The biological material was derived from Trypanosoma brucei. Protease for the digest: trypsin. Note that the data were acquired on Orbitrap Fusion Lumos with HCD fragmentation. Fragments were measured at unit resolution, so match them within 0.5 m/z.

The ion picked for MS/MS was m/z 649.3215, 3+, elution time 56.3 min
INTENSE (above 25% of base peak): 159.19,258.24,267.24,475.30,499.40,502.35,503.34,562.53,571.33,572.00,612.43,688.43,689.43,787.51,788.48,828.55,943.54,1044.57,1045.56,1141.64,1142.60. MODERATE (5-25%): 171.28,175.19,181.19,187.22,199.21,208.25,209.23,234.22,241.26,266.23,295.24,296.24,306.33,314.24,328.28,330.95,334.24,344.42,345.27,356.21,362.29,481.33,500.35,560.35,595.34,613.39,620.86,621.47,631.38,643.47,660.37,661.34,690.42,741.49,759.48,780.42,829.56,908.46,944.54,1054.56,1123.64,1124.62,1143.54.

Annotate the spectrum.
- 234.22: y2
- 362.29: y3
- 499.40: y4
- 612.43: y5
- 741.49: y6
- 828.55: y7
- 943.54: y8
- 1044.57: y9
- 1141.64: y10
- 571.33: y10++
- 620.86: y11++
- 787.51: y13++
- 481.33: y4-H2O
- 1123.64: y10-H2O
- 562.53: y10-H2O++
- 208.25: b2-H2O
- 356.21: b3-NH3
- 503.34: b4-NH3
- 688.43: b5-H2O
- 345.27: a3 or y3-NH3
- 502.35: b4-H2O or b8++
- 643.47: parent-H2O+++
- 159.19: imm W
- 500.35: y4 13C
- 613.39: y5 13C
- 829.56: y7 13C
- 944.54: y8 13C
- 1045.56: y9 13C
- 1124.62: y10-H2O 13C
- 1142.60: y10 13C

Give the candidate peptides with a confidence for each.
  QPFFWVPTDSELHQSK (confident)

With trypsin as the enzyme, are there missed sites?
The peptide contains none.

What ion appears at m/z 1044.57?
Assignment for m/z 1044.57: y9, i.e. the last 9 residues (TDSELHQSK), charge 1+.